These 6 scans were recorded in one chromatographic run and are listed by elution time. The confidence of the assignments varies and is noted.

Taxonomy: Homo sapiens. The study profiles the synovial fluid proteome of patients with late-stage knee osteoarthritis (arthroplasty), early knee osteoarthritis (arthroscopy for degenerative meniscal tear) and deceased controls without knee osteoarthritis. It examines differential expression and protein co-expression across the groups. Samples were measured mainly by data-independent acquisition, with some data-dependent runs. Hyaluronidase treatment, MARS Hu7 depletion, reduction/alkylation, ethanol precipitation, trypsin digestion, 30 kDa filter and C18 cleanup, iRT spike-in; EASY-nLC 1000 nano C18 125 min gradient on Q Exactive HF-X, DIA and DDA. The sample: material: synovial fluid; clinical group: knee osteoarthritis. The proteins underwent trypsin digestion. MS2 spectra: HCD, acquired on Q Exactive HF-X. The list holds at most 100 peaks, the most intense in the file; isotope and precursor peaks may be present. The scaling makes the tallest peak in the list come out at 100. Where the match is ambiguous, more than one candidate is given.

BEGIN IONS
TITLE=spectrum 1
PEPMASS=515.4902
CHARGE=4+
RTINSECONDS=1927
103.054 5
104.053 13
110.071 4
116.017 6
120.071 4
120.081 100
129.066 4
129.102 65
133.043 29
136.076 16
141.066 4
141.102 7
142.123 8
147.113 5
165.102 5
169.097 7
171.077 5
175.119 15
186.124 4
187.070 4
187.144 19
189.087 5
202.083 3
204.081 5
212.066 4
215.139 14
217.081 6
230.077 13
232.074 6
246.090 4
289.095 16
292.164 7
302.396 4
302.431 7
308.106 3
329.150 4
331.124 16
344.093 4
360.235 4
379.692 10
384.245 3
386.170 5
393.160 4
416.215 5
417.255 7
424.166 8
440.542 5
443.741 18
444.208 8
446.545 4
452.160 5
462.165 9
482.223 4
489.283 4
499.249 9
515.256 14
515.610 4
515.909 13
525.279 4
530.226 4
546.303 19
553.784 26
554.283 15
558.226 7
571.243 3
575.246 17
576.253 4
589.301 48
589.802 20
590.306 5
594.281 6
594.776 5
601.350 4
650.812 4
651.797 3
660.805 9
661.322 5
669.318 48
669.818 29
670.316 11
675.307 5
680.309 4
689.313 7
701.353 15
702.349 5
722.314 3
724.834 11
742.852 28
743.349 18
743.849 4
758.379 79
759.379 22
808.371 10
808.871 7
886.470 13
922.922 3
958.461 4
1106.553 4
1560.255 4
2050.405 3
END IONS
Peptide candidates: {"ITDNMFC(cam)AGYKPDEGK(cam)R": "probable"}
Identified fragments:
104.05: immonium M
120.08: immonium F
129.07: internal AG
133.04: immonium C(cam)
136.08: immonium Y
175.12: y1
187.07: internal EG
187.14: a2
189.09: internal TD-CO
202.08: internal DN-CO
204.08: internal C(cam)A-CO
215.14: b2
217.08: internal TD
230.08: internal DN
232.07: internal C(cam)A
246.09: internal NM
289.10: internal C(cam)AG
292.16: internal YK
308.11: internal FC(cam)
331.12: internal TDN
360.24: y2
379.69: y6++
393.16: internal NMF
416.22: a4
417.26: y3
443.74: y7++
444.21: b4
446.55: y11+++
452.16: internal C(cam)AGY
462.17: internal TDNM
525.28: y8++
546.30: y4
553.78: y9++
554.28: y9++ isotope
558.23: b5-NH3
575.25: b5
576.25: b5 isotope
589.30: y10++
589.80: y10++ isotope
590.31: y10++ 2nd isotope
660.81: y11-NH3++
661.32: y5
669.32: y11++
669.82: y11++ isotope
670.32: y11++ 2nd isotope
722.31: b6
742.85: y12++
743.35: y12++ isotope
743.85: y12++ 2nd isotope
758.38: y6
759.38: y6 isotope
808.37: y13++
808.87: y13++ isotope
886.47: y7
922.92: y15++
1106.55: y9

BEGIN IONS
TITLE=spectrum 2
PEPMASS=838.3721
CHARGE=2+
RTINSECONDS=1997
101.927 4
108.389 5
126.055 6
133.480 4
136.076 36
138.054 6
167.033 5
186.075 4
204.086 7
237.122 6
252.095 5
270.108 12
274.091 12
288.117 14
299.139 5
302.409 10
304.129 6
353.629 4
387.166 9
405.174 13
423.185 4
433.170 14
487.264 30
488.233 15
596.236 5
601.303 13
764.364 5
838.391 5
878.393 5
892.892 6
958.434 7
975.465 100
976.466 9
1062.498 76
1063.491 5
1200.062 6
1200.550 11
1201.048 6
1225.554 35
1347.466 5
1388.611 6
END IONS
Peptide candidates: {"EGTYYSPNYNPQSR": "secure"}
Identified fragments:
136.08: immonium Y
270.11: b3-H2O
288.12: b3
433.17: b4-H2O
487.26: y4
488.23: y8++
596.24: b5-H2O
601.30: y5
764.36: y6
958.43: y8-NH3
975.47: y8
976.47: y8 isotope
1062.50: y9
1225.55: y10
1388.61: y11

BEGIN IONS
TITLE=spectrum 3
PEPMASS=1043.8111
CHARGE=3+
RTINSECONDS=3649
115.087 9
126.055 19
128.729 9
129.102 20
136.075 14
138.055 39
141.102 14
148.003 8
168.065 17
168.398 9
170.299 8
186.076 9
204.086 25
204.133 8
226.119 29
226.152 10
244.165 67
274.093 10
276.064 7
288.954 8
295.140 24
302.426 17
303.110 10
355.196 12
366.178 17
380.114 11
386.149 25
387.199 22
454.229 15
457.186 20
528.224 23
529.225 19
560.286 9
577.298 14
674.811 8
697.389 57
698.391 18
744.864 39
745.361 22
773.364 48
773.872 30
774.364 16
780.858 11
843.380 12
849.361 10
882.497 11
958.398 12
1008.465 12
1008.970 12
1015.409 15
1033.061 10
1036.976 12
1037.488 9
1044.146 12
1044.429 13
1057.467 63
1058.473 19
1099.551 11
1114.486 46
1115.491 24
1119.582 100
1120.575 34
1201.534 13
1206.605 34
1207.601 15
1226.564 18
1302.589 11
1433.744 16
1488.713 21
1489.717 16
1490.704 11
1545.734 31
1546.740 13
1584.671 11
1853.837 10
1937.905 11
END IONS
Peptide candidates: {"KLYDYC(cam)DVPQC(cam)AAPSFDC(cam)GK(cam)PQVEPK": "uncertain"}
Identified fragments:
129.10: y1-H2O
136.08: immonium Y
226.15: y2-H2O
244.17: y2
303.11: internal C(cam)AA
355.20: y3-H2O
386.15: internal PQC(cam)
454.23: internal PQVE
457.19: internal PQC(cam)A
528.22: internal PQC(cam)AA
697.39: y6
698.39: y6 isotope
773.36: y13++
773.87: y13++ isotope
843.38: b6
882.50: y7
958.40: b7
1036.98: y18++
1057.47: b8
1058.47: b8 isotope
1099.55: y9
1545.73: y13
1546.74: y13 isotope
1584.67: b13

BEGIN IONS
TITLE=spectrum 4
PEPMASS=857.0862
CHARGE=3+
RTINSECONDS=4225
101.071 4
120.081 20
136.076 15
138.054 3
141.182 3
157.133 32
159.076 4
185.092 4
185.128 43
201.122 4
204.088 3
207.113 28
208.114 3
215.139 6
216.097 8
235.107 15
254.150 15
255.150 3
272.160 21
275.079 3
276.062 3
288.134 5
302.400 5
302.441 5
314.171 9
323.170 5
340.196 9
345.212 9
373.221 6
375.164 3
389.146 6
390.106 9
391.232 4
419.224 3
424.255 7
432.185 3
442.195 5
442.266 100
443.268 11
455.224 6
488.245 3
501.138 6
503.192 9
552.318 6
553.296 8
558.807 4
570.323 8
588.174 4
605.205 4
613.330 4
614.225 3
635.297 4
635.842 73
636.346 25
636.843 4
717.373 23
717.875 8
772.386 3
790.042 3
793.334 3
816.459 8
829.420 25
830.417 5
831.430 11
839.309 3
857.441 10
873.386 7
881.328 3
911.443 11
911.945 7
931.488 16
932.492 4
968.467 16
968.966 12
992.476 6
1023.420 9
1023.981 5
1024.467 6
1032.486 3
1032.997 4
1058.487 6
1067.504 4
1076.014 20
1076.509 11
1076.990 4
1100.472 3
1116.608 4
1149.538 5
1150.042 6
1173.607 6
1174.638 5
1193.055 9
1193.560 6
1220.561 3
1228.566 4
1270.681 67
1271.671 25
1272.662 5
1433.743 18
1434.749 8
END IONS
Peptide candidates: {"IASFSQNC(cam)DIYPGK(cam)DFVQPPTK": "favoured"}
Identified fragments:
101.07: immonium Q
120.08: immonium F
136.08: immonium Y
157.13: a2
159.08: internal AS
185.13: b2
207.11: internal SF-CO
208.11: internal SF-CO isotope
216.10: internal SQ
235.11: internal SF
254.15: b3-H2O
255.15: b3-H2O isotope
272.16: b3
275.08: internal NC(cam)
276.06: internal C(cam)D
323.17: internal QPP
340.20: internal PGK(cam)
345.21: y3
389.15: internal C(cam)DI
390.11: internal NC(cam)D
391.23: a4
419.22: b4
424.26: y4-H2O
442.27: y4
443.27: y4 isotope
455.22: internal PGK(cam)D
488.25: b5-H2O
503.19: internal NC(cam)DI
552.32: y5-H2O
553.30: y5-NH3
558.81: y9++
570.32: y5
635.84: y11++
636.35: y11++ isotope
636.84: y11++ 2nd isotope
717.37: y12++
717.88: y12++ isotope
816.46: y7
831.43: y14++
911.44: y15++
911.95: y15++ isotope
931.49: y8
932.49: y8 isotope
968.47: y16++
968.97: y16++ isotope
1023.42: b9
1023.98: y17-NH3++
1032.49: y17++
1067.50: y18-NH3++
1076.01: y18++
1076.51: y18++ isotope
1116.61: y9
1149.54: y19++
1150.04: y19++ isotope
1193.06: y20++
1193.56: y20++ isotope
1228.57: y21++
1270.68: y11
1433.74: y12
1434.75: y12 isotope

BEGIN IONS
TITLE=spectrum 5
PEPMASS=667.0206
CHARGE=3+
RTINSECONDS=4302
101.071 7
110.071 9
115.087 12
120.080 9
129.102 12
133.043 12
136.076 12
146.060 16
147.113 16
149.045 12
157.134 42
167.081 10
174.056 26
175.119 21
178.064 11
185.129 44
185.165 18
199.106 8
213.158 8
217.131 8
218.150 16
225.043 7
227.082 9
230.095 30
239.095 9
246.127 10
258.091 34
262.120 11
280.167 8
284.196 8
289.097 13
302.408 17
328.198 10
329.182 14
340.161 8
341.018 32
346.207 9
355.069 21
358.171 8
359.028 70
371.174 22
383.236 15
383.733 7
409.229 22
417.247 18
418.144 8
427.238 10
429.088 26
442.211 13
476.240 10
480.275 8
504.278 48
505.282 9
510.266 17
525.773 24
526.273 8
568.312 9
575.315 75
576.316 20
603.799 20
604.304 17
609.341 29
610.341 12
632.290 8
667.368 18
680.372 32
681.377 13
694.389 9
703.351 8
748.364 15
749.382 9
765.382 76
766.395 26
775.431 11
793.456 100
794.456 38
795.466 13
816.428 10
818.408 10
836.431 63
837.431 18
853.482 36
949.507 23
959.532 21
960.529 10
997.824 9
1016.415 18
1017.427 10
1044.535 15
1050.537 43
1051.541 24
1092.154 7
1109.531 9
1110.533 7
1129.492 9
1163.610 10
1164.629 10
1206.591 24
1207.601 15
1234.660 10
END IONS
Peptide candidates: {"LAVTTHGLPC(cam)LAW(kyn)ASAQAK": "probable"}
Identified fragments:
101.07: immonium Q
110.07: immonium H
129.10: y1-H2O
133.04: immonium C(cam)
147.11: y1
157.13: a2
185.13: b2
218.15: y2
230.10: internal PC(cam)-CO
258.09: internal PC(cam)
262.12: internal AW(kyn)
284.20: b3
328.20: y3-H2O
329.18: y3-NH3
340.16: internal TTH
346.21: y3
358.17: internal ASAQ
371.17: internal LPC(cam)
417.25: y4
442.21: internal PC(cam)LA
504.28: y5
505.28: y5 isotope
525.77: b10++
526.27: b10++ isotope
575.32: y6
576.32: y6 isotope
603.80: y11++
604.30: y11++ isotope
632.29: internal PC(cam)LAW(kyn)
680.37: b7
681.38: b7 isotope
748.36: y7-NH3
765.38: y7
793.46: b8
794.46: b8 isotope
795.47: b8 2nd isotope
818.41: y8-H2O
836.43: y8
837.43: y8 isotope
949.51: y9
1050.54: b10
1051.54: b10 isotope
1109.53: y10
1110.53: y10 isotope
1163.61: b11
1206.59: y11
1207.60: y11 isotope
1234.66: b12

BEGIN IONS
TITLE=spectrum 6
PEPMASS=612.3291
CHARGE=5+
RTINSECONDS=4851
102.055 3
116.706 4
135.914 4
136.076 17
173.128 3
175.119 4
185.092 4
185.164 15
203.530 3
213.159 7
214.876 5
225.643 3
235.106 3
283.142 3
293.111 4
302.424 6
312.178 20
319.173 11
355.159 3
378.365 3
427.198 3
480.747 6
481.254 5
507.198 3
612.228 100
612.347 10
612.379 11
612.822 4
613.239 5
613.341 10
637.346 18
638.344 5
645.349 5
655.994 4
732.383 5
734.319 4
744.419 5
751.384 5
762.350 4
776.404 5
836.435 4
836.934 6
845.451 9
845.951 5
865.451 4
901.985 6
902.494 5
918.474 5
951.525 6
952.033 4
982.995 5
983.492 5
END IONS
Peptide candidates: {"VLQIEK(cam)EGAIHREELVYELNPLDHR": "outside chance", "VLQIEKEGAIH(cam)REELVYELNPLDHR": "outside chance"}
Identified fragments (top candidate):
102.06: immonium E
136.08: immonium Y
175.12: y1
185.16: a2
213.16: b2
293.11: internal YE
312.18: y2
319.17: y5++
427.20: y3
637.35: y5
638.34: y5 isotope
751.38: y6
836.44: b14-H2O++
836.93: b14-NH3++
845.45: b14++
845.95: b14++ isotope
901.99: b15++
902.49: b15++ isotope
951.53: b16++
952.03: b16++ isotope